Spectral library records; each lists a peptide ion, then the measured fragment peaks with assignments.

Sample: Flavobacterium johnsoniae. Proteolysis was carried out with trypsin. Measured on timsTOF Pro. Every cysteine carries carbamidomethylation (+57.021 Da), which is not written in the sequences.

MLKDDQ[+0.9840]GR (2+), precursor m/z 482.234
238.818 46
351.164 60 y6-H2O++
351.657 73 y6-NH3++
360.672 11
361.187 26 y3+
371.796 174
373.796 48
398.179 59
427.831 37
445.707 61
445.803 171
447.169 49
447.795 141
461.271 31
476.211 61 y4+
484.234 165
550.257 39
568.246 45
574.206 43 y5-NH3+
585.381 41
588.277 50
590.245 22
591.240 495 y5+
592.252 171
594.716 15
633.288 54
719.335 999 y6+
721.337 95
729.319 42
739.402 65
832.426 41 y7+
856.650 60
866.446 21
Match confidence: 98%